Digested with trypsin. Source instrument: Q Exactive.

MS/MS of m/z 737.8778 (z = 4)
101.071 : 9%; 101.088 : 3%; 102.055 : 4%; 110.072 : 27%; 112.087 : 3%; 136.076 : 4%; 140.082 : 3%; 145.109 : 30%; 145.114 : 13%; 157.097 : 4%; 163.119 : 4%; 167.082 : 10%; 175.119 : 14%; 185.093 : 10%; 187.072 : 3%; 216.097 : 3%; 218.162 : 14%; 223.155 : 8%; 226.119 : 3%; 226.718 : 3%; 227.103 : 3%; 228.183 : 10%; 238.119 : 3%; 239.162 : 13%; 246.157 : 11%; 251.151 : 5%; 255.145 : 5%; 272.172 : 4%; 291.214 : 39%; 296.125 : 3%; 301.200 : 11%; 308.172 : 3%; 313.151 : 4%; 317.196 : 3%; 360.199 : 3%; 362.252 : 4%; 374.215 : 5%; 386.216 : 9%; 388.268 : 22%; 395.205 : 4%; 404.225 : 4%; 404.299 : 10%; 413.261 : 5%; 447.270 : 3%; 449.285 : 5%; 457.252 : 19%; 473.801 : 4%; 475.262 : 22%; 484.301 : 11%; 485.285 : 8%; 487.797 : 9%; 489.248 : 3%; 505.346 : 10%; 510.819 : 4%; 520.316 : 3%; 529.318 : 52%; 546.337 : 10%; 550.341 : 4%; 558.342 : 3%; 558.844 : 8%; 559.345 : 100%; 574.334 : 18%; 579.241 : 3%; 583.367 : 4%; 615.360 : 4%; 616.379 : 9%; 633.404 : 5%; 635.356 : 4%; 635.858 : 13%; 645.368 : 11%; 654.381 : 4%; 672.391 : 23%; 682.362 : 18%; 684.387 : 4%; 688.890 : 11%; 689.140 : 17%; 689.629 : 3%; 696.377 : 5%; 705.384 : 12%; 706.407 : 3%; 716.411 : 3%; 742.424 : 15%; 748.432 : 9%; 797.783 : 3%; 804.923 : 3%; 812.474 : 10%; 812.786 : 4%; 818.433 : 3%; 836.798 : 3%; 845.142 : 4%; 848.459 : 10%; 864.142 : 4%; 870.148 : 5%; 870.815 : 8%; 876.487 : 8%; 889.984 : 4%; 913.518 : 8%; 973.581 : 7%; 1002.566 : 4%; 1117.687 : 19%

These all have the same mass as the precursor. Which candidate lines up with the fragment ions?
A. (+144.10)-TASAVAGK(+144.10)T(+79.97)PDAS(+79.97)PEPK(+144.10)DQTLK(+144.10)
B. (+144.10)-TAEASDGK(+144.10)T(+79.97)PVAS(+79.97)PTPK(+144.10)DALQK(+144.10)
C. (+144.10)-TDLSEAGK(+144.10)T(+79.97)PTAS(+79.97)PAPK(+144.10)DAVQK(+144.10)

A
Matched ions (b and y): 16 for A, 3 for B and 2 for C.

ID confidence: 99%
Interpreted peaks:
101.071: imm Q
102.055: imm E
145.109: cleaved tag
187.072: int DA
218.162: a1+
227.103: int PE
246.157: b1+
291.214: y1+
317.196: b2+
386.216: b3-H2O+
404.225: b3+
404.299: y2+
447.270: a4+
457.252: b4-H2O+
475.262: b4+
485.285: int PK(+144.10)D
487.797: b8++
505.346: y3+
510.819: y6++
529.318: b9-H3PO4++
546.337: a5+
550.341: y7-H2O++
559.345: y7++
574.334: b5+
616.379: y4-NH3+
633.404: y4+
635.356: b11-H3PO4++
645.368: b6+
672.391: y9++
742.424: y11-H3PO4++
748.432: y5+
848.459: y13-H3PO4++
1117.687: y7+